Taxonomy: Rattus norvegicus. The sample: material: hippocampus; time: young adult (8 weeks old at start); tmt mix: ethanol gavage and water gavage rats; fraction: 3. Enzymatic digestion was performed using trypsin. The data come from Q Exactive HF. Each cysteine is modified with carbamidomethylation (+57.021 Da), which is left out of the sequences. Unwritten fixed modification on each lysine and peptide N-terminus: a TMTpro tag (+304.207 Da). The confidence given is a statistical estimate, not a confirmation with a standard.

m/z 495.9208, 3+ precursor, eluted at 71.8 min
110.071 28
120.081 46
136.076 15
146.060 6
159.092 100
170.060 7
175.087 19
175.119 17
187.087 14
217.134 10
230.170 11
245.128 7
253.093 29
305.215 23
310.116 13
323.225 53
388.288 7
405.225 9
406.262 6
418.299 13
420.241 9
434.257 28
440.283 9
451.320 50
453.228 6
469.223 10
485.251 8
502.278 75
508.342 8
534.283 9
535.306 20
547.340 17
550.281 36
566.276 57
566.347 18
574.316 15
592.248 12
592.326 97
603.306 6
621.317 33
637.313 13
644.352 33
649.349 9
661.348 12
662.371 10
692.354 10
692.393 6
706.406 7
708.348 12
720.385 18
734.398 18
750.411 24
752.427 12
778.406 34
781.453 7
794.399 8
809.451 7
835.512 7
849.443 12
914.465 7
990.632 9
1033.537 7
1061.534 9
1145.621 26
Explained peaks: y1 = 175.119; y3 = 469.223; y4 = 566.276; y5 = 637.313; y6 = 708.348; b1 = 434.257; b2 = 535.306; b3 = 592.326; b4 = 778.406; b5 = 849.443; y3-CH4SO = 405.225; y4-CH4SO = 502.278; y6-CH4SO = 644.352; b3-H2O = 574.316; a1 = 406.262; a4 = 750.411; imm. F = 120.081; imm. W = 159.092; intact tag = 305.215
First choice: ETGWAAPFM[Oxidation]R [99%]
Elemental formula: C61[13C]7H101N15[15N]2O18S; Calculated mass: 1484.7407 Da; Precursor error: -0.1 ppm; Intensity explained: 50%; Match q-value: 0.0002; From protein: Synaptophysin (Syp, P07825); Residues: 220-229; Protein's organism: Rattus norvegicus